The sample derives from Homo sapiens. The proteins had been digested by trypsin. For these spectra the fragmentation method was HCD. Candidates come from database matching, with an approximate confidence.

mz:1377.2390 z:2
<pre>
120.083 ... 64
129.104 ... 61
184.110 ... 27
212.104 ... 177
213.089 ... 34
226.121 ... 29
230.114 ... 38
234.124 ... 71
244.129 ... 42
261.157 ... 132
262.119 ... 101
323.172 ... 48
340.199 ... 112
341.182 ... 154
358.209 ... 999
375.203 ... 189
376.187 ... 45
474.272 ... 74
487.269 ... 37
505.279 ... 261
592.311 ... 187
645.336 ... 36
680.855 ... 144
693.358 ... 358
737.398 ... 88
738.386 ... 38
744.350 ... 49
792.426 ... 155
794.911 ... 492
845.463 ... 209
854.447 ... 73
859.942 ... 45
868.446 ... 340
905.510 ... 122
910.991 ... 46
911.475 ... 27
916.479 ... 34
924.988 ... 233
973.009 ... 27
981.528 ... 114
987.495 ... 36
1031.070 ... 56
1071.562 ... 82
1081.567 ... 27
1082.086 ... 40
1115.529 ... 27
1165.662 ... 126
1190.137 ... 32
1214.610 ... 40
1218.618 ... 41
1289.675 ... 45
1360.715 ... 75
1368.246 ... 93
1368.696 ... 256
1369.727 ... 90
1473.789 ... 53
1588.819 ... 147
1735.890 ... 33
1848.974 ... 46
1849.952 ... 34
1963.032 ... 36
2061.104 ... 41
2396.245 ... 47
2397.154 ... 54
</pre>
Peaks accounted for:
261.16  y2 +NK
358.21  y3 +P
505.28  y4 +F
592.31  y5 +S
693.36  y6 +T
792.43  y7 +V
905.51  y8 +L
1165.66  y10 +FI
1190.14  y21 2+
262.12  b2 +NF
375.20  b3 +I
474.27  b4 +V
845.46  b7 +QSR
1071.56  b9 +PE
1218.62  b10 +F
1289.68  b11 +A
1360.72  b12 +A
680.86  b12 2+
1473.79  b13 +L
737.40  b13 2+
1588.82  b14 +D
794.91  b14 2+
1735.89  b15 +F
868.45  b15 2+
1848.97  b16 +I
924.99  b16 2+
981.53  b17 2+ +L
2061.10  b18 +V
1031.07  b18 2+
2396.25  b21 +TSF
244.13  y2-NH3
340.20  y3-H2O
341.18  y3-NH3
487.27  y4-H2O
859.94  b15-NH3 2+
916.48  b16-NH3 2+
973.01  b17-NH3 2+
234.12  a2
1368.25  precursor-H2O 2+
184.11  PN-CO internal
212.10  PN internal
376.19  LDF internal
120.08  F immonium
Sequence: NFIVQSRPEFAALDFILVTSFPNK [99%]
Elemental formula: C130H197N31O35
Intensity explained: 84%
Protein match: UBX domain-containing protein 2B (UBXN2B, Q14CS0)
Precursor neutral mass: 2752.463 Da